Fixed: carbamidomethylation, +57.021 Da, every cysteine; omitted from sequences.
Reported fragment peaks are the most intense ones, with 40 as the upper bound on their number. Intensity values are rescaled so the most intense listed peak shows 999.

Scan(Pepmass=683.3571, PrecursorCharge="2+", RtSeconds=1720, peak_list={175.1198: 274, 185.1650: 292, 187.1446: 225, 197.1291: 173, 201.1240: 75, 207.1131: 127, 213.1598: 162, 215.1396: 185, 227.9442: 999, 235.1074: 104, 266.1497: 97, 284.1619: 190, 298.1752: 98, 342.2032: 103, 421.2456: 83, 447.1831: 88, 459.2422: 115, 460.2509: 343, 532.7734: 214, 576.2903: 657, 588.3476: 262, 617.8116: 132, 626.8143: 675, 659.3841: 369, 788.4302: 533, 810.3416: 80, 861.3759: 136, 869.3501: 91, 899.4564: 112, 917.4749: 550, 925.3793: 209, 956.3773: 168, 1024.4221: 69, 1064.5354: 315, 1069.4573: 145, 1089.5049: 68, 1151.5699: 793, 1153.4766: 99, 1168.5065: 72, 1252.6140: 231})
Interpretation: ITSFEEAKGLDR
Probability: 99%
Modifications: none
Mass error: +4.4 ppm
Intensity explained: 68%
Bonds covered: 9 of 11
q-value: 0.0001
Neutral mass: 1364.700 Da
Order not shown by the fragments: G9-D11
Ion assignments: [(175.1198, "y1"), (460.2509, "y4"), (588.3476, "y5"), (659.3841, "y6"), (788.4302, "y7"), (917.4749, "y8"), (459.2422, "y8 2+"), (1064.5354, "y9"), (532.7734, "y9 2+"), (1151.5699, "y10"), (576.2903, "y10 2+"), (1252.6140, "y11"), (626.8143, "y11 2+"), (215.1396, "b2"), (899.4564, "y8-H2O"), (617.8116, "y11-H2O 2+"), (197.1291, "b2-H2O"), (284.1619, "b3-H2O"), (187.1446, "a2"), (207.1131, "int SF-CO"), (235.1074, "int SF")]

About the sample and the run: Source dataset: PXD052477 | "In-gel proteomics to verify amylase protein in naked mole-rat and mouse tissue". Species in the dataset: Mus musculus and Heterocephalus glaber. The study asks how naked mole-rat hearts handle glycogen under anoxia and whether amylase protein is present in naked mole-rat and mouse organs. Heart, liver and brain homogenates from both species were separated by SDS-PAGE, and bands in the expected amylase size ranges were excised and analysed by proteomics to verify amylase. Experimental condition: extract: in-gel tryptic digest. Digestion of the proteins employed trypsin. The fragmentation method was HCD, and the measurements were made on Orbitrap Exploris 480.